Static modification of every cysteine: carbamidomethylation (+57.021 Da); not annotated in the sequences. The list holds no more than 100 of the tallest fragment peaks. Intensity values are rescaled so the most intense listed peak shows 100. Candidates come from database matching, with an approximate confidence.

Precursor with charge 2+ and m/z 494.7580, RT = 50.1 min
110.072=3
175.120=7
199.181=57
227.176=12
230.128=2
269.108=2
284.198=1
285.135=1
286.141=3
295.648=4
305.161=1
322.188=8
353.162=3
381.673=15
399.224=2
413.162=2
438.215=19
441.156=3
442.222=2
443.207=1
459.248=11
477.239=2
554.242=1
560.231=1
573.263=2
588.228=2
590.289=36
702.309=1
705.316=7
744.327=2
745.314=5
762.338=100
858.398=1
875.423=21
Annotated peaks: {"175.12": "y1 +R", "322.19": "y2 +F", "459.25": "y3 +H", "590.29": "y4 +M", "295.65": "y4^2", "705.32": "y5 +D", "353.16": "y5^2", "762.34": "y6 +G", "381.67": "y6^2", "875.42": "y7 +L", "438.22": "y7^2", "227.18": "b2 +LL", "284.20": "b3 +G", "399.22": "b4 +D", "305.16": "y2-NH3", "442.22": "y3-NH3", "573.26": "y4-NH3", "744.33": "y6-H2O", "745.31": "y6-NH3", "858.40": "y7-NH3", "199.18": "a2", "269.11": "internal MH", "285.14": "internal HF", "286.14": "internal LGD", "441.16": "internal GDMH", "110.07": "imm. H"}
Best candidate: LLGDMHFR
Certainty: confident
Modified residues: none; Monoisotopic mass: 987.4960 Da; Precursor mass error: +5.5 ppm; Share of listed intensity explained: 96%; Bond coverage: 7 of 7; From protein: RNA-binding protein FXR2 (FXR2, P51116)

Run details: Source species: Homo sapiens. Acquired with HCD fragmentation.